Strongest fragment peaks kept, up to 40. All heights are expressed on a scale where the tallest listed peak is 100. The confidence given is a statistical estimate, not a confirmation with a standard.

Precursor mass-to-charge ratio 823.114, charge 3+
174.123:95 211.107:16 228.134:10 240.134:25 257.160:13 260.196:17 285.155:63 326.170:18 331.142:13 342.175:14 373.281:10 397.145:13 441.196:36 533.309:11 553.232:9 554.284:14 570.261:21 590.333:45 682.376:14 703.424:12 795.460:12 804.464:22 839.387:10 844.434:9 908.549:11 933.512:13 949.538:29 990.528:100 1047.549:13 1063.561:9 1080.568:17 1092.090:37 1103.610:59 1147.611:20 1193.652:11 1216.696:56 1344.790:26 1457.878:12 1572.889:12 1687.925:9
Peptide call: (+57.02)-VQGNNPLDDLKLLGETIGC(+57.02)LIK (65%)
Precursor neutral mass: 2466.320 Da
Annotated peaks: y2 = 260.196, y3 = 373.281, y4 = 533.309, y5 = 590.333, y6 = 703.424, y7 = 804.464, y8 = 933.512, y9 = 990.528, y10 = 1103.610, y11 = 1216.696, y12 = 1344.790, y13 = 1457.878, y14 = 1572.889, y15 = 1687.925, y17^2 = 949.538, y20^2 = 1092.090, b2 = 285.155, b3 = 342.175, b5 = 570.261, y21-NH3^2 = 1147.611, b5-NH3 = 553.232, a2 = 257.160, internal PLD = 326.170, internal IGC(+57.02) = 331.142, internal PLDD = 441.196, internal PLDDL = 554.284, internal PLDDLK = 682.376

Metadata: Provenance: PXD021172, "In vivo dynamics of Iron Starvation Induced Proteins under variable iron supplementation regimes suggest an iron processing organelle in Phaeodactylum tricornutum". Material from Phaeodactylum tricornutum was analysed. Conditions of this sample: material: cells. Digestion was done with trypsin. Instrument for these spectra: Q Exactive Plus.